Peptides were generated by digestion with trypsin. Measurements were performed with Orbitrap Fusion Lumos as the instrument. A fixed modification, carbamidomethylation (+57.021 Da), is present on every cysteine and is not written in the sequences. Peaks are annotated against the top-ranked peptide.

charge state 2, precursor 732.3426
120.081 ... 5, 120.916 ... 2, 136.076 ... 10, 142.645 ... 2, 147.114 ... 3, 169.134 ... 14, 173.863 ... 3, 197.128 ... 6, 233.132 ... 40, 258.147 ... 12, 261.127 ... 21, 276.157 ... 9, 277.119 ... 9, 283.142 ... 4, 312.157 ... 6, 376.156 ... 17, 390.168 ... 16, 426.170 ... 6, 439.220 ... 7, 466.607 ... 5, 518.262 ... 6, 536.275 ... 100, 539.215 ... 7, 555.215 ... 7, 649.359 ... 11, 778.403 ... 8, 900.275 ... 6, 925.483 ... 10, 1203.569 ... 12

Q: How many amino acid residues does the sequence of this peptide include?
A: Number of residues: 11.

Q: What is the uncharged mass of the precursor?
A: 1462.671 Da, obtained as 2 × (m/z − 1.00728).

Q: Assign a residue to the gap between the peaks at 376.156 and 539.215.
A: Gap: 163.059 | Match: tyrosine (Y) | Residue mass: 163.063

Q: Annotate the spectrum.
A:
y1 147.114
y2 276.157
y3 439.220
y4 536.275
y5 649.359
y6 778.403
y7 925.483
y9 1203.569
b2 261.127
b3 376.156
b4 539.215
y2-18 258.147
y4-18 518.262
b2-64 197.128
b3-64 312.157
a2 233.132
FE internal 277.119
PYE internal 390.168
DYF internal 426.170
DYFE internal 555.215
imm. F 120.081
imm. Y 136.076

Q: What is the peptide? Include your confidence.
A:
  M(+15.99)LDYFEIPYEK | high

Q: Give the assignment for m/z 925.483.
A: That's y7 at m/z 925.483, in other words the last 7 residues (FEIPYEK), charge 1+.

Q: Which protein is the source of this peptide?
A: N5-carboxyaminoimidazole ribonucleotide mutase (purE, A0A0U1MHV3), residues 22 to 32 (not unique: other genes encoding it, 2).

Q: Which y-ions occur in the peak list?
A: y1, y2, y3, y4, y5, y6, y7 and y9.